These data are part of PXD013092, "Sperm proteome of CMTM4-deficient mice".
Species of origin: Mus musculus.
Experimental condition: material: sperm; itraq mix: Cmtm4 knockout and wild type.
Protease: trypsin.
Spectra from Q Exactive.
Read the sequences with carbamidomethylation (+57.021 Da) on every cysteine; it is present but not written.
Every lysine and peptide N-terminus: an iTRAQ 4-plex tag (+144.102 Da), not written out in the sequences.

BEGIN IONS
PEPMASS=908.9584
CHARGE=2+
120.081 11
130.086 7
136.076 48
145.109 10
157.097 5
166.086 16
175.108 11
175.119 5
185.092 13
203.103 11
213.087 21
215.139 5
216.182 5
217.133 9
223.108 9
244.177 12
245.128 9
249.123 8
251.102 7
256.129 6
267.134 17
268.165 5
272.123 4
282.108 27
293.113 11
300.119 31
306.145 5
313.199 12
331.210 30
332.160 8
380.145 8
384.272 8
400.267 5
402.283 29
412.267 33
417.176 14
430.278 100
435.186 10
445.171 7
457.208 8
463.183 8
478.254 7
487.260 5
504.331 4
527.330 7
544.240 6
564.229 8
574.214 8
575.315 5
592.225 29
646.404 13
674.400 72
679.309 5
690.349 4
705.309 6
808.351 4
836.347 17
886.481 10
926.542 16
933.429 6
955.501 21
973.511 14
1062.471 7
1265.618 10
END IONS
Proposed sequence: VSVPFPDSYEIATTF 0.99
Calculated mass: 1815.9053 Da | Mass error: -1.7 ppm | Share of listed intensity explained: 79% | Cleavages seen: 10 of 14 | Protein: Adipocyte-related X-chromosome expressed sequence 1 (Arxes1, C0HK79) | Position in protein: 166-180 | Order not fixed by the main ion series: P6-D7, Y9-E10, I11-T13
Matched peaks:
166.086	y1
267.134	y2
244.177	b1
331.210	b2
430.278	b3
527.330	b4
674.400	b5
886.481	b7
973.511	b8
1265.618	b10
249.123	y2-H2O
313.199	b2-H2O
412.267	b3-H2O
955.501	b8-H2O
216.182	a1
402.283	a3
646.404	a5
175.108	int(TT-CO)
185.092	int(PD-CO)
203.103	int(TT)
213.087	int(PD)
217.133	int(PF-CO)
223.108	int(SY-CO)
245.128	int(PF)
251.102	int(SY)
282.108	int(PDS-H2O)
293.113	int(YE)
300.119	int(PDS)
380.145	int(SYE)
457.208	int(PFPD)
463.183	int(PDSY)
544.240	int(PFPDS)
592.225	int(PDSYE)
705.309	int(PDSYEI)
120.081	F immonium
136.076	Y immonium
145.109	cleaved tag